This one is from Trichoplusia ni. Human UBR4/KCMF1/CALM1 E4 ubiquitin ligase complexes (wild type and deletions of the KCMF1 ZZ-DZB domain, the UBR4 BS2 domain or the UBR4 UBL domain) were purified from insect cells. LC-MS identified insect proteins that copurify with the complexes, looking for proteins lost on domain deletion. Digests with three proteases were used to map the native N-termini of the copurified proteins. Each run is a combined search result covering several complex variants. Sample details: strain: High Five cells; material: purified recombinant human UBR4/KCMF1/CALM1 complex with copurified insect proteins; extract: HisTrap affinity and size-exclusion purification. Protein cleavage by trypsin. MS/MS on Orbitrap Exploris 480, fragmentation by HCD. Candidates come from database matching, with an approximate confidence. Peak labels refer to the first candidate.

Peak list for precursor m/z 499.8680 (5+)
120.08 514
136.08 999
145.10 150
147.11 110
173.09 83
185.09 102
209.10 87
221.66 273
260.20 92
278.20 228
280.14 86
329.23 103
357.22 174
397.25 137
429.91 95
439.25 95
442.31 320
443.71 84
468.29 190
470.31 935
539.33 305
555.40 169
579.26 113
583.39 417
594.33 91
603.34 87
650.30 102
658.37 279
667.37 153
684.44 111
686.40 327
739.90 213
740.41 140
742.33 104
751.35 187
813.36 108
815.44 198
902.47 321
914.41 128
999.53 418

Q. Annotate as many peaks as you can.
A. 147.11: y1 +K | 260.20: y2 +L | 397.25: y3 +H | 468.29: y4 +A | 539.33: y5 +A | 686.40: y6 +F | 815.44: y7 +E | 902.47: y8 +S | 999.53: y9 +P | 357.22: b3 +IRS | 470.31: b4 +L | 583.39: b5 +L | 684.44: b6 +T | 603.34: b11^2+ | 667.37: b12^2+ +Q | 594.33: b11-H2O^2+ | 658.37: b12-H2O^2+ | 739.90: b13-H2O^2+ | 329.23: a3 | 442.31: a4 | 555.40: a5 | 145.10: internal-TA-CO | 173.09: internal-TA | 185.09: internal-PS | 209.10: internal-AH | 280.14: internal-AAH | 120.08: imm F | 136.08: imm Y

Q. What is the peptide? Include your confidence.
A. IRSLLTANAHQQYPSEFAAHLK, 99%